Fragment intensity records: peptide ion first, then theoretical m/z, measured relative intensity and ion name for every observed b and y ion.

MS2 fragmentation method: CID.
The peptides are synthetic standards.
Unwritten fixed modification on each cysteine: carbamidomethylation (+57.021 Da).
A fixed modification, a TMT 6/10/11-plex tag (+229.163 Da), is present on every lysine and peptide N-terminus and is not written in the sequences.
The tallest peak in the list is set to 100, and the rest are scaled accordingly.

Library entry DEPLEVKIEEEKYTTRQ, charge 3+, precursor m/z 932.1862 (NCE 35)
345.197 21 b1
404.225 2 y3
474.240 27 b2
505.273 4 y4
513.301 10 y6^2
571.292 3 b3
577.822 5 y7^2
635.376 18 b7^2
642.343 12 y8^2
668.336 6 y5
684.377 7 b4
691.918 10 b8^2
706.865 2 y9^2
756.440 12 b9^2
763.407 4 y10^2
813.419 26 b5
820.961 10 b10^2
885.482 11 b11^2
942.036 6 y11^2
991.570 26 y12^2
1025.594 14 y6
1056.091 5 y13^2
1064.111 9 b12^2
1112.633 6 y14^2
1145.643 7 b13^2
1154.637 15 y7
1161.159 100 y15^2
1196.167 5 b14^2
1225.681 45 y16^2
1246.691 11 b15^2
1269.745 3 b7
1283.679 32 y8
1324.741 2 b16^2
1382.830 2 b8
1412.722 7 y9
1511.872 5 b9
1525.806 5 y10
1640.915 3 b10
1769.957 3 b11

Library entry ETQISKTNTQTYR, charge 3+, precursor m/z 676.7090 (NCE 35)
338.182 7 y2
359.213 24 b1
439.230 7 y3
442.217 5 y7^2
460.260 15 b2
567.289 12 y4
573.350 51 b6^2
588.319 32 b3
620.846 15 y8^2
623.874 25 b7^2
664.362 37 y9^2
668.336 10 y5
680.895 17 b8^2
701.403 20 b4
720.904 25 y10^2
731.419 46 b9^2
782.379 25 y6
784.933 39 y11^2
788.435 15 b5
795.449 71 b10^2
835.457 90 y12^2
845.972 56 b11^2
883.427 24 y7
927.504 100 b12^2
1240.685 2 y8
1327.717 7 y9

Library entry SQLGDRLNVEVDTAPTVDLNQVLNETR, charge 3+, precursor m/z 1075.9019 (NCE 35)
443.751 1 b6^2
445.261 2 b2
519.252 3 y4
557.314 4 b8^2
558.345 3 b3
606.849 3 b9^2
615.366 3 b4
632.336 6 y5
671.370 20 b10^2
720.904 8 b11^2
730.393 18 b5
731.405 8 y6
749.897 6 y13^2
778.418 100 b12^2
785.415 2 y14^2
828.941 18 b13^2
859.463 5 y7
864.460 50 b14^2
886.494 1 b6
912.986 4 b15^2
963.510 6 b16^2
973.506 10 y8
999.578 3 b7
1013.044 7 b17^2
1086.590 24 y9
1113.621 2 b8
1127.100 5 b19^2
1170.606 1 y21^2
1184.121 3 b20^2
1201.617 17 y10
1212.690 3 b9
1248.656 17 y22^2
1297.685 7 b22^2
1300.686 6 y11
1334.680 3 y24^2
1341.732 4 b10
1354.227 5 b23^2
1391.223 3 y25^2
1401.733 5 y12
1411.248 3 b24^2
1440.801 3 b11
1455.252 2 y26^2
1475.770 7 b25^2
1498.786 45 y13
1526.293 2 b26^2
1555.828 5 b12
1569.823 5 y14
1656.875 2 b13
1670.871 20 y15
1727.913 10 b14
1785.898 2 y16
1884.966 2 y17

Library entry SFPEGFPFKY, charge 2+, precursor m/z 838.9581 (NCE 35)
317.202 18 b1
464.271 34 b2
465.768 8 y5^2
539.339 12 y2
558.800 2 y7^2
561.323 4 b3
607.326 3 y8^2
680.861 4 y9^2
686.407 3 y3
690.366 25 b4
747.387 12 b5
748.421 100 b9^2
783.460 66 y4
894.456 31 b6
930.529 7 y5
987.550 26 y6
991.509 1 b7
1116.593 4 y7
1138.577 5 b8
1213.646 64 y8
1360.714 11 y9

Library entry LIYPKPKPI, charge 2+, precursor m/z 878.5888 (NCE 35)
342.236 5 y4^2
343.254 33 b1
456.338 51 b2
520.865 1 y5^2
537.360 3 b5^2
569.392 23 y6^2
585.886 2 b6^2
586.413 1 y3
619.402 49 b3
650.923 41 y7^2
683.465 53 y4
707.465 25 y8^2
716.454 5 b4
764.515 67 b7^2
813.042 100 b8^2
1040.723 9 y5
1073.712 24 b5
1137.776 83 y6
1300.839 45 y7
1413.923 21 y8
1528.023 5 b7

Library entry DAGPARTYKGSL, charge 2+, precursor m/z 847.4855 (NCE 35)
345.197 3 b1
633.413 1 y4
639.872 2 y10^2
675.391 100 y11^2
709.911 4 b9^2
738.422 3 b10^2
781.938 3 b11^2
796.477 1 y5
797.447 1 b6
897.524 3 y6
898.494 1 b7
1278.737 1 y10
1349.774 4 y11

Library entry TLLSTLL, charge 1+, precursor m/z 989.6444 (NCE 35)
331.218 8 b1
346.234 1 y3
444.302 18 b2
546.350 2 y5
557.386 29 b3
644.418 27 b4
659.434 2 y6
745.466 50 b5
858.550 100 b6

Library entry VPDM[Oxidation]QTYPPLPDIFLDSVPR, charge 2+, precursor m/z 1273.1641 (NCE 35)
458.272 17 y4
541.318 29 b3
688.354 6 b4
833.452 3 y7
917.460 3 b6
946.536 34 y8
1060.522 3 y18^2
1061.563 3 y9
1080.523 34 b7
1109.048 6 y19^2
1158.615 23 y10
1177.576 6 b8
1368.752 6 y12
1387.713 6 b10
1465.805 100 y13
1599.793 9 b12
1628.868 9 y14

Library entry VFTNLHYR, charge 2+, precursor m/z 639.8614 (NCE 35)
329.239 33 b1
338.182 8 y2
402.212 2 y6^2
471.274 33 b6^2
475.241 14 y3
476.307 17 b2
552.806 20 b7^2
577.355 10 b3
588.325 10 y4
691.398 33 b4
702.368 12 y5
803.416 29 y6
804.482 85 b5
941.541 31 b6
950.484 100 y7
1104.604 27 b7

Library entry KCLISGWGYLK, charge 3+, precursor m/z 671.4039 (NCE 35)
294.218 2 b1^2
374.233 2 b2^2
376.276 33 y1
430.775 64 b3^2
487.317 62 b4^2
489.360 42 y2
530.833 53 b5^2
559.344 56 b6^2
576.834 1 y8^2
587.428 5 b1
652.423 100 y3
680.894 34 b8^2
709.445 75 y4
747.459 2 b2
762.426 23 b9^2
818.968 29 b10^2
860.543 5 b3
895.524 12 y5
952.545 22 y6
973.627 7 b4
1039.577 34 y7
1060.659 5 b5
1117.680 7 b6
1152.661 6 y8
1265.745 2 y9
1303.760 2 b7
1360.781 1 b8
1425.776 1 y10

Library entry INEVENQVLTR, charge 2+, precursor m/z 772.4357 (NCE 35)
276.167 4 y2
343.254 39 b1
365.714 1 y6^2
389.251 8 y3
430.235 3 y7^2
457.297 22 b2
488.319 9 y4
544.291 2 y9^2
586.340 73 b3
601.312 2 y10^2
616.378 13 y5
685.408 65 b4
730.421 66 y6
814.451 74 b5
859.463 36 y7
928.494 19 b6
958.532 63 y8
1056.552 39 b7
1087.574 20 y9
1155.621 40 b8
1201.617 100 y10
1268.705 19 b9
1369.752 43 b10